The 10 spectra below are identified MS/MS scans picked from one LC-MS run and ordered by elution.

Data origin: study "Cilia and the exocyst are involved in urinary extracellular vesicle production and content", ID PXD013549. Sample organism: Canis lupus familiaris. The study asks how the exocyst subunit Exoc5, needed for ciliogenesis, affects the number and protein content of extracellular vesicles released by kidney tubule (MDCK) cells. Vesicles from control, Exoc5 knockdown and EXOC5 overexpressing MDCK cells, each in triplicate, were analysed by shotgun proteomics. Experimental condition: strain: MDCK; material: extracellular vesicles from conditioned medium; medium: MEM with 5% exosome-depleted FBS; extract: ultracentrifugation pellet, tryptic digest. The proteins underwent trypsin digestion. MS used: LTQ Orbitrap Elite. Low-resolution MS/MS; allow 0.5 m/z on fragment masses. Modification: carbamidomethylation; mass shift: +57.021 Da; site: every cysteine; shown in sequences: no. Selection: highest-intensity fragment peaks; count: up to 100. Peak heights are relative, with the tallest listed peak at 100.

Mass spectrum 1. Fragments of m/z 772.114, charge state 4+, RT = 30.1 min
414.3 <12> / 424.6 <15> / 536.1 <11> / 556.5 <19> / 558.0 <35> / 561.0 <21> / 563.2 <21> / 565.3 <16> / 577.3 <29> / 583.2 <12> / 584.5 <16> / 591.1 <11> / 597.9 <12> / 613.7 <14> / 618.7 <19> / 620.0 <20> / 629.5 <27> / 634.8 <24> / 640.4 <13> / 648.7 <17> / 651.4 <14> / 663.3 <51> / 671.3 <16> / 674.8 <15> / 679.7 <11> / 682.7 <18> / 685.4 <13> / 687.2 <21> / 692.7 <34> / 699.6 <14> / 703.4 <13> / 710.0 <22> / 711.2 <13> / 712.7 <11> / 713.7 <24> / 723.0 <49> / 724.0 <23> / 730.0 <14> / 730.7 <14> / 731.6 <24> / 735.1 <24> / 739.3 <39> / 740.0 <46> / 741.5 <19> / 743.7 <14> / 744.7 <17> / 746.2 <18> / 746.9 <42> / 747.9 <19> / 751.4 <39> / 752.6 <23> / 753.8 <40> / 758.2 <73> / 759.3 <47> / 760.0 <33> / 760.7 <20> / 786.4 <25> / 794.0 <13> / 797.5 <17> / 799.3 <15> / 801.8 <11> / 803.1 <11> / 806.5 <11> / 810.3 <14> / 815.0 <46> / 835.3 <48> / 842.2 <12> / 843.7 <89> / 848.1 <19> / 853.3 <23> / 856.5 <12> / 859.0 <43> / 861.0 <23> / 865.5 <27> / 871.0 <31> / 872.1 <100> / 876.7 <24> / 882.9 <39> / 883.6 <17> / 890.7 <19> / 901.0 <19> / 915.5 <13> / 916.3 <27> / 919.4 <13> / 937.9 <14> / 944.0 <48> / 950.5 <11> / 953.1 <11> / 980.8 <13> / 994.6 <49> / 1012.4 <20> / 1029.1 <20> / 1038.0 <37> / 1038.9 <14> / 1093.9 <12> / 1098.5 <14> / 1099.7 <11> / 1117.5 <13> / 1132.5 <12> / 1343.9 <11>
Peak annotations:
  915.5 y23++
  944.0 y24++ +G
  994.6 y25++ +T
  1038.0 y26++ +S
  692.7 y26+++
  835.3 y31+++
  859.0 y32+++ +A
  583.2 b7
  640.4 b8 +G
  1098.5 b13
  797.5 y7-H2O
  565.3 b7-H2O
  758.2 b19++ or y18++
  786.4 y19++ or b20++
  815.0 y20++ or b21++
  843.7 y21++ or b22++
  872.1 y22++ or b23++
  1099.7 b13 isotope
Matches:
- AGPNTAAGTAAQSTGSGGGGGGGGGGGGGGERPKEASK (prob. 0.90)
Mods: none | Calculated mass: 3084.4205 Da | Backbone bonds with an ion: 7 of 37 | Precursor neutral mass: 3084.427 Da | Order not fixed by the main ion series: A1-A6, T9-Q12, S16-K38

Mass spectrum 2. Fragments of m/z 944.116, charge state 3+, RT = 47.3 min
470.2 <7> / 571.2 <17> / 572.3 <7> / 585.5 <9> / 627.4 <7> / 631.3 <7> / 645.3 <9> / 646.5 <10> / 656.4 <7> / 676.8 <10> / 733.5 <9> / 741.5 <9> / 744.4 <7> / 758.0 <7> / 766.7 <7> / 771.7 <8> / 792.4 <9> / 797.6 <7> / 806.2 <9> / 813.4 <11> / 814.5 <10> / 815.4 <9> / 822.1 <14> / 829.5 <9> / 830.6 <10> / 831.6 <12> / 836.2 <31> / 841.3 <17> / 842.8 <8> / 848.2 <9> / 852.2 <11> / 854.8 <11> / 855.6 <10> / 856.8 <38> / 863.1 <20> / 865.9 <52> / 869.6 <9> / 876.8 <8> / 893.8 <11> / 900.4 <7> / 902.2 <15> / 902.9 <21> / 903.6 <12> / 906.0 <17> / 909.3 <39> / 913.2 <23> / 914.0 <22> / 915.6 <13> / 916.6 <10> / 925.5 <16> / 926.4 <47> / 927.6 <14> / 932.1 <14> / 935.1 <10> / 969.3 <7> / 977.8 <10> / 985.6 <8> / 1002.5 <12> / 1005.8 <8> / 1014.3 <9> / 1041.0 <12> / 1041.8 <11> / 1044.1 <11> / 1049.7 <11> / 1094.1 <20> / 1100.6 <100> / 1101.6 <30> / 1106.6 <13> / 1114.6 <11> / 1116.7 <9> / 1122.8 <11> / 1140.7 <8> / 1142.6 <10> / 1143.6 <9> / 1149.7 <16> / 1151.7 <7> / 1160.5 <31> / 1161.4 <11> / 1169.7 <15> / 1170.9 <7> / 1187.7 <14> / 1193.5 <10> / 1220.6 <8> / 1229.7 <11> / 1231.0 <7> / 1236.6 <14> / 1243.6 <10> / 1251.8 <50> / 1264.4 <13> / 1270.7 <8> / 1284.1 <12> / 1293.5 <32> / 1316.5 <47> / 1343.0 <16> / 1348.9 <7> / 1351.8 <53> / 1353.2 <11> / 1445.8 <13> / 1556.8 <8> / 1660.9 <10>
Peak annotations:
  733.5 y7
  1100.6 y11
  1229.7 y12 +E
  1316.5 y13 +S
  1445.8 y14 +E
  836.2 y16++ +PK
  1044.1 y20++
  1187.7 y23++ +GTE
  1251.8 y25++ +GA
  1351.8 y27++ +AE
  744.4 b8
  1002.5 b10 +EE
  1160.5 b12 +GT
  758.0 b15++ +PKE
  865.9 b17++ +SE
  1014.3 b20++ +PQA
  1049.7 b21++ +A
  1149.7 b23++ +AE
  1293.5 b26++ +SAE
  645.3 y6-NH3
  1556.8 y15-NH3
  1142.6 b12-H2O
  1140.7 b23-H2O++
  792.4 b16-H2O++ or y23+++
  1101.6 y11 isotope
  1143.6 b12-H2O isotope
  1161.4 b12 isotope
Matches:
- KAEGAGTEEEGTPKESEPQAAAESAEVK (prob. 0.99)
Mods: none | Calculated mass: 2829.3152 Da | Backbone bonds with an ion: 14 of 27 | Precursor neutral mass: 2829.326 Da | Order not fixed by the main ion series: A2-E3, G4-A5, G6-E8, G11-T12, P13-K14, P18-A20, A22-E23, S24-E26, V27-K28

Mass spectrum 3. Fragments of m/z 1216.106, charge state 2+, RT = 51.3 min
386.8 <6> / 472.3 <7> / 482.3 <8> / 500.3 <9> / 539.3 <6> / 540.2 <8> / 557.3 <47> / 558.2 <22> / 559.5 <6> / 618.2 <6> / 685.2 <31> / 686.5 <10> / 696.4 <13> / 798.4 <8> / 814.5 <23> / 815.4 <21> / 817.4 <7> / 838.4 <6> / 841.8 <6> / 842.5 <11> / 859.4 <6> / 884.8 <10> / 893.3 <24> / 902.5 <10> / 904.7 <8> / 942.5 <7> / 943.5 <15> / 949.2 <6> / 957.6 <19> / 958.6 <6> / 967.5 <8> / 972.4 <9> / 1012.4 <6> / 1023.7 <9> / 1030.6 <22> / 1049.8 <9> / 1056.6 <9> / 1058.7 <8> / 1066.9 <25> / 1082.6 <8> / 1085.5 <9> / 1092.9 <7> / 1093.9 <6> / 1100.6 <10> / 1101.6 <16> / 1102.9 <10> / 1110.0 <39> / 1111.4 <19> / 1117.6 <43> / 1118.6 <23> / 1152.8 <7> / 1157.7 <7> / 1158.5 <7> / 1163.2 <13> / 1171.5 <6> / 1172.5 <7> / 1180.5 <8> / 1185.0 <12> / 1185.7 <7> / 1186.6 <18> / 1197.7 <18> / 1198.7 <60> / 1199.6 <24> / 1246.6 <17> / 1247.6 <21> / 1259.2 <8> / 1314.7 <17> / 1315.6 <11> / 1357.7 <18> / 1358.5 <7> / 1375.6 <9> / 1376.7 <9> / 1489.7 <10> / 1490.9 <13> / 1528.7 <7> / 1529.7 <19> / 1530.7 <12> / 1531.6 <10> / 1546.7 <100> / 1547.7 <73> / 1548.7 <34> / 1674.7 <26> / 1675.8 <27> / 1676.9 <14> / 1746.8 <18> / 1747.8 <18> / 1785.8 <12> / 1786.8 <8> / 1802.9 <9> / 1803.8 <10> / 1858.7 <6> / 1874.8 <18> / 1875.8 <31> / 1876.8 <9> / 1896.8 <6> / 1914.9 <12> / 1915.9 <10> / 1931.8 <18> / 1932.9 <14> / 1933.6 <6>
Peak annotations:
  557.3 y5
  685.2 y6 +K
  814.5 y7 +E
  943.5 y8 +E
  1030.6 y9 +S
  1117.6 y10 +S
  1246.6 y11 +E
  1375.6 y12 +E
  1489.7 y13 +N
  1546.7 y14 +G
  1674.7 y15 +K
  838.4 y15++
  1802.9 y16 +Q
  1110.0 y20++
  942.5 b9
  1056.6 b10 +N
  1185.7 b11 +E
  1314.7 b12 +E
  1746.8 b16
  1874.8 b17 +K
  539.3 y5-H2O
  540.2 y5-NH3
  1012.4 y9-H2O
  1528.7 y14-H2O
  472.3 a5
  500.3 y4 or b5
  957.6 y17-H2O++ or b18-H2O++
  1931.8 y17 or b18
  558.2 y5 isotope
  1118.6 y10 isotope
  1315.6 b12 isotope
  1376.7 y12 isotope
  1547.7 y14 isotope
  1675.8 y15 isotope
  1747.8 b16 isotope
  1803.8 y16 isotope
Matches:
- VLSSIEQKGNEESSEEKGPEVR (prob. 0.99)
Mods: none | Calculated mass: 2430.1874 Da | Backbone bonds with an ion: 13 of 21 | Precursor neutral mass: 2430.197 Da | Order not fixed by the main ion series: V1-L2, S3-E6, G18-R22

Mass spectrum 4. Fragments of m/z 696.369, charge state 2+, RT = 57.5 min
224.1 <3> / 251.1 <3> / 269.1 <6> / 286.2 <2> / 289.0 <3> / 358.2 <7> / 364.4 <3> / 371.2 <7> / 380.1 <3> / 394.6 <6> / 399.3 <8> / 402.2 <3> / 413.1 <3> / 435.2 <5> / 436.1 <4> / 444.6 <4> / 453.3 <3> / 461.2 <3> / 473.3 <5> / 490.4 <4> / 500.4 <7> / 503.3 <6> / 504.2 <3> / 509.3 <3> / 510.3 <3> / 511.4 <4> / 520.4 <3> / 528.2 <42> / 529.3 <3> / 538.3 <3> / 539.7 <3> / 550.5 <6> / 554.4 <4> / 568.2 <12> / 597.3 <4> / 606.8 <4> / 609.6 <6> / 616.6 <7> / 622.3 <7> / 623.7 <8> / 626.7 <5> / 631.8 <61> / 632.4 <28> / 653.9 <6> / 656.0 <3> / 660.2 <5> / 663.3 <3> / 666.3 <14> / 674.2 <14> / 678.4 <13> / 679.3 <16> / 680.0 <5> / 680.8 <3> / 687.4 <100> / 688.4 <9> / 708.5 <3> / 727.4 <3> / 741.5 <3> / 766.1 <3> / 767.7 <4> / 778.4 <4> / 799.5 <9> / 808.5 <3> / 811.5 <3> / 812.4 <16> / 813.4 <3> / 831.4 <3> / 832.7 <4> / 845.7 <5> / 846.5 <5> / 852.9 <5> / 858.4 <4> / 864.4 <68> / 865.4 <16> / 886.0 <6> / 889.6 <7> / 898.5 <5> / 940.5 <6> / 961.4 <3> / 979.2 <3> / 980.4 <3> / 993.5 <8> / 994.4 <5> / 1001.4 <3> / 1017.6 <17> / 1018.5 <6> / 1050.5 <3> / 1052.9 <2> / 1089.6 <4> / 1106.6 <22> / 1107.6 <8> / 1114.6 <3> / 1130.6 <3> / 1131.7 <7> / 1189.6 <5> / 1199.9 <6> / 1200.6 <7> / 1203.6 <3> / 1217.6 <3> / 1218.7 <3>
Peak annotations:
  503.3 y4
  666.3 y5 +Y
  864.4 y7 +PT
  993.5 y8 +E
  1106.6 y9 +L
  631.8 y10++ +R
  286.2 b2 +ER
  399.3 b3 +L
  528.2 b4 +E
  1017.6 b8
  1130.6 b9 +L
  1217.6 b10 +S
  1089.6 y9-NH3
  269.1 b2-NH3
  1200.6 b10-NH3
  371.2 a3
  687.4 p-H2O++
  504.2 y4 isotope
  529.3 b4 isotope
  865.4 y7 isotope
  994.4 y8 isotope
  1018.5 b8 isotope
  1107.6 y9 isotope
  1218.7 b10 isotope
Matches:
- ERLEPTYQLSR (prob. 0.99)
Mods: none | Calculated mass: 1390.7205 Da | Backbone bonds with an ion: 9 of 10 | Precursor neutral mass: 1390.723 Da | Order not fixed by the main ion series: P5-T6

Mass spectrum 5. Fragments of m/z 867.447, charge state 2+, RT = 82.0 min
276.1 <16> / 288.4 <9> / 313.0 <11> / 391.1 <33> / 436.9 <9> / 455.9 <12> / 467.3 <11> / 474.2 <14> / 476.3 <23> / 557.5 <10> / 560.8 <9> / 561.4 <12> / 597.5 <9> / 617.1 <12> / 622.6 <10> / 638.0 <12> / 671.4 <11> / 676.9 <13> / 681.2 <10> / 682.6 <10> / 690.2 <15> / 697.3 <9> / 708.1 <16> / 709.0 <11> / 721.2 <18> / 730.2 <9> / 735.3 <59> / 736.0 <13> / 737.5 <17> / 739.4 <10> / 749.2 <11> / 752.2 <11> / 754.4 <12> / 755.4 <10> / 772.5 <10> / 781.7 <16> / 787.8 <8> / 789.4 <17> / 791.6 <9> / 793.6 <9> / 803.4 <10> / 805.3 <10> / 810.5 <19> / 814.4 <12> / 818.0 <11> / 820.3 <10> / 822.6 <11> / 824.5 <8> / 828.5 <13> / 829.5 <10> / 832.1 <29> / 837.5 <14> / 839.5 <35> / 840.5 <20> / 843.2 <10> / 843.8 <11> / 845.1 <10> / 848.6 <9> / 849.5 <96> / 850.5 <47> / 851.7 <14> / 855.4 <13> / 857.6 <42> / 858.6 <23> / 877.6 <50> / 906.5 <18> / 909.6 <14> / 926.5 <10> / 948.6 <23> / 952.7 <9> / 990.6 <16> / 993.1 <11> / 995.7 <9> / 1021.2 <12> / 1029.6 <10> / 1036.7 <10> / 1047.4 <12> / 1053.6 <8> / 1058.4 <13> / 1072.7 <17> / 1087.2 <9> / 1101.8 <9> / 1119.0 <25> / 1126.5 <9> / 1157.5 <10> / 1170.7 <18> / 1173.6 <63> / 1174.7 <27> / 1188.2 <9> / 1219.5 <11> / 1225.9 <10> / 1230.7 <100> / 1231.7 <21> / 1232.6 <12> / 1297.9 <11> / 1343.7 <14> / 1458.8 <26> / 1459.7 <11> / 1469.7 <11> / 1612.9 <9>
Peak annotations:
  877.6 y8
  948.6 y9 +A
  1173.6 y11 +PQ
  1230.7 y12 +G
  1343.7 y13 +I
  1458.8 y14 +D
  730.2 y14++
  276.1 b2 +FQ
  391.1 b3 +D
  561.4 b5 +IG
  857.6 b8 +PQA
  1053.6 b10 +PV
  839.5 b8-H2O
  476.3 a4
  840.5 b8-H2O isotope
  1174.7 y11 isotope
  1231.7 y12 isotope
Matches:
- FQDIGPQAPVGSVYQK (prob. 0.99)
Mods: none | Calculated mass: 1732.8784 Da | Backbone bonds with an ion: 7 of 15 | Precursor neutral mass: 1732.879 Da | Order not fixed by the main ion series: F1-Q2, P6-Q7, P9-V10, G11-K16

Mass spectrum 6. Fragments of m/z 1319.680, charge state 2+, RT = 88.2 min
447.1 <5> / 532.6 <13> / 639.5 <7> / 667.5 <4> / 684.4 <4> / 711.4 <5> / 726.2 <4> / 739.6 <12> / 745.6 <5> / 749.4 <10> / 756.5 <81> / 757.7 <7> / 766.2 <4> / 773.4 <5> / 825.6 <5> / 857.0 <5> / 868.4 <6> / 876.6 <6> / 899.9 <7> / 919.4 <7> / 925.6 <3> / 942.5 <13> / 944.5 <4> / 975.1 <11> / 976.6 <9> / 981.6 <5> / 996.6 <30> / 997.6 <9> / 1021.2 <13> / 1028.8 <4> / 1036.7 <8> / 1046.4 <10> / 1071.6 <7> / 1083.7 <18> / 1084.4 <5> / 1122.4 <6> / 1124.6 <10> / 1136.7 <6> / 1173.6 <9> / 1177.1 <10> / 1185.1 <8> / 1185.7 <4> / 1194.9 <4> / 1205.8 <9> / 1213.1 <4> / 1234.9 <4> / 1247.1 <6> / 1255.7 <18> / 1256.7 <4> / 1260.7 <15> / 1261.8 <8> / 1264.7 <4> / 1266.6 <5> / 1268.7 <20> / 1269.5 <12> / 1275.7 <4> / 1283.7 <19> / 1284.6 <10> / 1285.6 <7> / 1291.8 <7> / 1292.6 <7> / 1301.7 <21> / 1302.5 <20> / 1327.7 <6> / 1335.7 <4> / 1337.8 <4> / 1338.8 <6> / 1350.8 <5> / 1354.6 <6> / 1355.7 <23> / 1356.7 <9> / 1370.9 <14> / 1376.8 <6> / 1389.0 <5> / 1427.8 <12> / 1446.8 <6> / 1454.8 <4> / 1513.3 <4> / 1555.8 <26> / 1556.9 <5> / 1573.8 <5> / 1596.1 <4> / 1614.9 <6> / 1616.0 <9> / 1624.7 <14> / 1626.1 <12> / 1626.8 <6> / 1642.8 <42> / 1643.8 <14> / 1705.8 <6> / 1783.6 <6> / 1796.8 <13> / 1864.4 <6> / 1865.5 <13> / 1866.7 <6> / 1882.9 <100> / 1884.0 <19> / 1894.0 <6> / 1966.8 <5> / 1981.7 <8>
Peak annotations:
  745.6 y7
  996.6 y10 +PGP
  1083.7 y11 +S
  1268.7 y13 +GQ
  1355.7 y14 +S
  1454.8 y15 +V
  1882.9 y19
  756.5 b7
  942.5 b9 +GE
  1071.6 b10 +E
  1283.7 b12 +LV
  1427.8 b14 +SG
  1555.8 b15 +Q
  1642.8 b16 +S
  1796.8 b18 +PG
  1894.0 b19 +P
  825.6 y8-NH3
  1338.8 y14-NH3
  739.6 b7-NH3
  1266.6 b12-NH3
  1255.7 a12
  1614.9 a16
  997.6 y10 isotope
  1284.6 b12 isotope
  1356.7 y14 isotope
  1556.9 b15 isotope
  1643.8 b16 isotope
  1884.0 y19 isotope
Matches:
- RGSIQVDGEELVSGQSPGPNVAVNTK (prob. 0.99)
Mods: none | Calculated mass: 2637.3358 Da | Backbone bonds with an ion: 11 of 25 | Precursor neutral mass: 2637.345 Da | Order not fixed by the main ion series: R1-D7, G8-E9, P17-G18, N20-K26

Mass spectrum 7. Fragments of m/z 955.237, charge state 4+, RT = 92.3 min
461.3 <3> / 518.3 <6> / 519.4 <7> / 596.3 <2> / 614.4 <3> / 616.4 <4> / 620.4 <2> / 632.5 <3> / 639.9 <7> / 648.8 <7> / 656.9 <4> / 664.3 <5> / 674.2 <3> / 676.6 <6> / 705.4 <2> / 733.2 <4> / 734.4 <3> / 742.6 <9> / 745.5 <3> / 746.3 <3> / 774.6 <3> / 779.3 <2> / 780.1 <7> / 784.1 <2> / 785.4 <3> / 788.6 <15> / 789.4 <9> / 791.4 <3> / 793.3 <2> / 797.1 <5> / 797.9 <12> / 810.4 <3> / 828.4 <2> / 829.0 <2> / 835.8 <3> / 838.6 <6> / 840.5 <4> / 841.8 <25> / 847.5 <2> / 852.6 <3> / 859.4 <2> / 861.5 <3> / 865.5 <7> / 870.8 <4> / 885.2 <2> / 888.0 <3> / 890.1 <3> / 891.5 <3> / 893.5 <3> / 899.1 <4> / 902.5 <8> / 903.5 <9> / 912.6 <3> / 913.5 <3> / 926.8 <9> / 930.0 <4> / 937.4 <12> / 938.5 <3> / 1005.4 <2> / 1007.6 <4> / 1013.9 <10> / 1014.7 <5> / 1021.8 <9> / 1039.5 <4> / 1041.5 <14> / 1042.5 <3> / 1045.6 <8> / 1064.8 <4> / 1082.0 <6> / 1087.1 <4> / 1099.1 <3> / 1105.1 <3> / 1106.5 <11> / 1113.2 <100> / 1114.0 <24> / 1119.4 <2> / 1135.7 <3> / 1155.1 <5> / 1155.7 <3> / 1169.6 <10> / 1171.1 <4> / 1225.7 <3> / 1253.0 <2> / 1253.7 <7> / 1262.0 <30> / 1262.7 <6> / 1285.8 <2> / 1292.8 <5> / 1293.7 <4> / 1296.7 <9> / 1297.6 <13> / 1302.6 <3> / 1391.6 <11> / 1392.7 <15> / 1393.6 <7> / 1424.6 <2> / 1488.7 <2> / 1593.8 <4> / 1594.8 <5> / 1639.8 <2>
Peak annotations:
  903.5 y9
  930.0 y19++
  1013.9 y21++ +PA
  1113.2 y23++ +PT
  742.6 y23+++
  841.8 y26+++ +PSI
  926.8 y29+++ +PSA
  1021.8 y31+++ +RE
  1041.5 b9
  1593.8 b15
  1169.6 y24++ or b22++
  1262.0 y26++ or b24++
  1296.7 y14 or b12
  1297.6 y27++ or b25++
  1042.5 b9 isotope
  1594.8 b15 isotope
Matches:
- DLQQSIAREPSAPSIPTPAYQSSPAGGHAPAPPTPAPR (prob. 0.90)
Mods: none | Calculated mass: 3816.9183 Da | Backbone bonds with an ion: 7 of 37 | Precursor neutral mass: 3816.919 Da | Order not fixed by the main ion series: D1-A7, R8-E9, P10-A12, P13-I15, P16-T17, P18-A19, Y20-A29, P30-R38

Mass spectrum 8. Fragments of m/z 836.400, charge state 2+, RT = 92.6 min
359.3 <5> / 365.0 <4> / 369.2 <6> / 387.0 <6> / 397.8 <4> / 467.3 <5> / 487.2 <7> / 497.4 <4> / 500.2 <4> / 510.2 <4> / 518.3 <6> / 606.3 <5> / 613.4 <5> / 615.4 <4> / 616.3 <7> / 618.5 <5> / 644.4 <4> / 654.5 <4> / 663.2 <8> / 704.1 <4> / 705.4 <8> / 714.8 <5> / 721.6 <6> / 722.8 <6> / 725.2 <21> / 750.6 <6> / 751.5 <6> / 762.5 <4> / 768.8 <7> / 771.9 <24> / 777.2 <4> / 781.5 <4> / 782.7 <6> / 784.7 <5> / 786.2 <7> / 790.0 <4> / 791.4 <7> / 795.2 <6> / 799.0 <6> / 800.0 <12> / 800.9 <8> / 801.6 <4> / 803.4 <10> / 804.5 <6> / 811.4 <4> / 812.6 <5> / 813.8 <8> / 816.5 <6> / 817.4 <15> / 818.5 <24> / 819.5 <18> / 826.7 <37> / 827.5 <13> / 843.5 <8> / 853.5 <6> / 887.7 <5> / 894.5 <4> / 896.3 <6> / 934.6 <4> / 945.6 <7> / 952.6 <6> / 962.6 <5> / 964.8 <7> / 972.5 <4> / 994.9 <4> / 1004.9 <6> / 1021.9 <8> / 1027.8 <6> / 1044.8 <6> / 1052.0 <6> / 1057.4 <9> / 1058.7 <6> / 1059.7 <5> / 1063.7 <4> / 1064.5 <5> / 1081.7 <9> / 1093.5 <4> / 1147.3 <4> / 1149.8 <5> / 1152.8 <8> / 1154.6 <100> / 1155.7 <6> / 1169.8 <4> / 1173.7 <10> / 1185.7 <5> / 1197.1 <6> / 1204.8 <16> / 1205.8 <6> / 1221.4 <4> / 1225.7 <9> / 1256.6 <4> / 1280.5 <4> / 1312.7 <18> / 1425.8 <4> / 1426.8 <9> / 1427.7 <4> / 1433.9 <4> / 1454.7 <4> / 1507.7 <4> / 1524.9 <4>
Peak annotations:
  487.2 y5
  616.3 y6 +E
  843.5 y8 +NI
  1154.6 y11 +PDV
  1225.7 y12 +A
  1312.7 y13 +S
  1425.8 y14 +I
  518.3 b5
  615.4 b6 +P
  1185.7 b11
  1454.7 b14 +GPD
  500.2 b5-H2O
  811.4 b8-H2O
  1507.7 b15-H2O
  1155.7 y11 isotope
Matches:
- MDISAPDVNIEGPDAK (prob. 0.99)
Mods: none | Calculated mass: 1670.7822 Da | Backbone bonds with an ion: 9 of 15 | Precursor neutral mass: 1670.785 Da | Order not fixed by the main ion series: M1-D2, D7-V8, N9-I10, G12-D14, A15-K16

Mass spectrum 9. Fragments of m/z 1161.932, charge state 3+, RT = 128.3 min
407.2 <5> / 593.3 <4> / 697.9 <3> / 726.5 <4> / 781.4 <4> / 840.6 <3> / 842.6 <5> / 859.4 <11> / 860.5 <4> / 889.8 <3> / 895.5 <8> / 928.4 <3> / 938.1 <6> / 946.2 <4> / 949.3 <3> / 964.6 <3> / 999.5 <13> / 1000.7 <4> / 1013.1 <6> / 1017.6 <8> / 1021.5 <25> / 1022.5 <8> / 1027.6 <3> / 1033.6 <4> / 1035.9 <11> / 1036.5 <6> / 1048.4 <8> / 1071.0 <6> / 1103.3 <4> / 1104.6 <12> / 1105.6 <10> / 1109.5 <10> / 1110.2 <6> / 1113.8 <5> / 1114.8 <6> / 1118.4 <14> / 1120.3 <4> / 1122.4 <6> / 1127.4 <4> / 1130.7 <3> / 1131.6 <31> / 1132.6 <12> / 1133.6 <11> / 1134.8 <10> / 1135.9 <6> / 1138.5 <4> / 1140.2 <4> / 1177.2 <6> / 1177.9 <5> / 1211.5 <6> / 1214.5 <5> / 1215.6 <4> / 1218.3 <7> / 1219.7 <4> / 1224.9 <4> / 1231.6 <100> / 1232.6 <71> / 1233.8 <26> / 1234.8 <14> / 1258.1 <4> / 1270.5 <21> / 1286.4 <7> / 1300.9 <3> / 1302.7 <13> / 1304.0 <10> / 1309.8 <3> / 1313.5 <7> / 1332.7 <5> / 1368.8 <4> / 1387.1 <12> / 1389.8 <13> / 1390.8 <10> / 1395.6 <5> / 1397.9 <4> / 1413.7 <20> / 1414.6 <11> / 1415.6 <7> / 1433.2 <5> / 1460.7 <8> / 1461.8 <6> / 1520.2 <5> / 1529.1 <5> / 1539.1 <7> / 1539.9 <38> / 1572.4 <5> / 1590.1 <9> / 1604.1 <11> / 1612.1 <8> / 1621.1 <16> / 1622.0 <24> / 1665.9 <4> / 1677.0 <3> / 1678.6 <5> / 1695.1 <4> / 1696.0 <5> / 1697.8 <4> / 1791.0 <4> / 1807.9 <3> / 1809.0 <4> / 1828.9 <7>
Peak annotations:
  407.2 y3 +YPK
  1021.5 y9
  1231.6 y11 +PI
  1302.7 y12 +A
  1389.8 y13 +S
  1460.7 y14 +A
  1035.9 y20++
  1177.2 y23++ +PAN
  1387.1 y27++
  1572.4 y31++
  859.4 b8
  1017.6 b10 +SA
  1131.6 b11 +N
  1413.7 b14 +PAN
  1807.9 b18
  1048.4 b21++ +SEA
  1621.1 b32++
  1214.5 y11-NH3
  928.4 b9-H2O
  999.5 b10-H2O
  895.5 y17++ or b18-H2O++
  860.5 b8 isotope
  1000.7 b10-H2O isotope
  1022.5 y9 isotope
  1132.6 b11 isotope
  1215.6 y11-NH3 isotope
  1232.6 y11 isotope
  1390.8 y13 isotope
  1414.6 b14 isotope
  1461.8 y14 isotope
  1809.0 b18 isotope
Matches:
- VLQAQTAFSANPANPAILSEASAPISQDGNLYPK (prob. 0.99)
Mods: none | Calculated mass: 3482.7682 Da | Backbone bonds with an ion: 14 of 33 | Precursor neutral mass: 3482.774 Da | Order not fixed by the main ion series: V1-Q3, A4-A7, S9-A10, P12-N14, P15-L18, S19-E20, P24-I25, S26-L31, P33-K34

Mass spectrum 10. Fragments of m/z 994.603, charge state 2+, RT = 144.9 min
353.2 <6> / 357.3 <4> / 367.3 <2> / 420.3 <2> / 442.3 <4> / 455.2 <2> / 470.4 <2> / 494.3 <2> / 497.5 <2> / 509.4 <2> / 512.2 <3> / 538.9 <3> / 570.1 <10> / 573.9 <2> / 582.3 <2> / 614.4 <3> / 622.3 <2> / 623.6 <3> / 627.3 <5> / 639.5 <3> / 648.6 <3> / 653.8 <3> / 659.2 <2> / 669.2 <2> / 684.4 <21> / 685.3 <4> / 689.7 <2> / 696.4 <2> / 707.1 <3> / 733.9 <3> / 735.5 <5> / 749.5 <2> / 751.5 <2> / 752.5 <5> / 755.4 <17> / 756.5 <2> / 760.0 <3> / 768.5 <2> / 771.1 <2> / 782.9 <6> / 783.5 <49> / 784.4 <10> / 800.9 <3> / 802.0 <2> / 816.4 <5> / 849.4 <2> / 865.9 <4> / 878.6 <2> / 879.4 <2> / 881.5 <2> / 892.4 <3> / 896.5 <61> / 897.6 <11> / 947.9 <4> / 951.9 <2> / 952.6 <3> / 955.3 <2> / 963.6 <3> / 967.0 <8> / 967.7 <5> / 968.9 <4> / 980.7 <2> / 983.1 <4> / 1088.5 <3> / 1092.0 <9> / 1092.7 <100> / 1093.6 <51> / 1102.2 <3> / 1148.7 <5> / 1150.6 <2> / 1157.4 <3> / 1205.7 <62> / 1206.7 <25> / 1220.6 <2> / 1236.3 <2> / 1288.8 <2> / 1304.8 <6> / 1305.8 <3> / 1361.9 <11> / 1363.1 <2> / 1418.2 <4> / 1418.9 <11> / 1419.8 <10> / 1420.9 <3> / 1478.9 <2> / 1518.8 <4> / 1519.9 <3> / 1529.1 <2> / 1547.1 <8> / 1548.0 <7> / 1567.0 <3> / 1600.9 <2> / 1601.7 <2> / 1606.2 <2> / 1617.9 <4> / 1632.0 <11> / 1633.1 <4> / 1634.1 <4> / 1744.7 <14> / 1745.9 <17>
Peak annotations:
  470.4 y4
  768.5 y7 +QAV
  881.5 y8 +I
  1092.7 y10 +PN
  1205.7 y11 +L
  1304.8 y12 +V
  1361.9 y13 +G
  1418.9 y14 +G
  627.3 b7
  684.4 b8 +G
  783.5 b9 +V
  896.5 b10 +L
  1220.6 b13 +PNI
  1518.8 b16 +QAV
  1632.0 b17 +L
  751.5 y7-NH3
  367.3 b4-H2O
  755.4 a9
  685.3 b8 isotope
  784.4 b9 isotope
  897.6 b10 isotope
  1093.6 y10 isotope
  1206.7 y11 isotope
  1305.8 y12 isotope
  1519.9 b16 isotope
  1633.1 b17 isotope
Matches:
- VTIAQGGGVLPNIQAVLLPK (prob. 0.98)
Mods: none | Calculated mass: 1987.1830 Da | Backbone bonds with an ion: 9 of 19 | Precursor neutral mass: 1987.191 Da | Order not fixed by the main ion series: V1-G6, P11-N12, Q14-V16, L18-K20